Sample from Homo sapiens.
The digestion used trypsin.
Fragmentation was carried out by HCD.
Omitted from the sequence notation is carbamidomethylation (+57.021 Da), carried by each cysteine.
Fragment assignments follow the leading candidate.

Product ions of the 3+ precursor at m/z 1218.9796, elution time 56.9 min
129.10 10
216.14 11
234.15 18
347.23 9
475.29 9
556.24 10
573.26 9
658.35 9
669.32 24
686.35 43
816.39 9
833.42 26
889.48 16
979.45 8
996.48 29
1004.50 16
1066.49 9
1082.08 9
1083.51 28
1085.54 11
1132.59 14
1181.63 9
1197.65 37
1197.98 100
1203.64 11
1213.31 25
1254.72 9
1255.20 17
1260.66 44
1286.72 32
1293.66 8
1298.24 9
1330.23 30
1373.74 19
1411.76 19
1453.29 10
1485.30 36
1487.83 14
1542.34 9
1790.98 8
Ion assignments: 234.15 [y(2) +SK], 347.23 [y(3) +I], 475.29 [y(4) +Q], 889.48 [y(8)], 1004.50 [y(9) +D], 1132.59 [y(10) +K], 1203.64 [y(11) +A], 1260.66 [y(12) +G], 1373.74 [y(13) +L], 1181.63 [y(23) 2+], 1286.72 [y(25) 2+ +PI], 1330.23 [y(26) 2+ +S], 1411.76 [y(27) 2+ +Y], 1485.30 [y(28) 2+ +F], 216.14 [b(2) +SK], 573.26 [b(5) +ENN], 686.35 [b(6) +I], 833.42 [b(7) +F], 996.48 [b(8) +Y], 1083.51 [b(9) +S], 1293.66 [b(11) +PI], 129.10 [y(1)-H2O], 1453.29 [y(28)-CH4SO 2+], 556.24 [b(5)-NH3], 669.32 [b(6)-NH3], 816.39 [b(7)-NH3], 979.45 [b(8)-NH3], 1066.49 [b(9)-NH3], 658.35 [a(6)], 1197.65 [precursor-CH4SO 3+], 1213.31 [precursor-NH3 3+], 1197.98 [precursor-CH4SO 3+ 13C]
Rank 1: SKENNIFYSPISITSALGM[+15.9949]VLLGAKDNTAQQISK
Confidence: 0.90
Alternatives: none close
PTMs: oxidation on M19
Calculated mass: 3653.8975 Da
Precursor mass error: +5.3 ppm
Explained intensity: 89%
Backbone bonds with an ion: 16 of 33
Source protein: Serpin B4 (SERPINB4, P48594)
Species: Homo sapiens
Precursor neutral mass: 3653.917 Da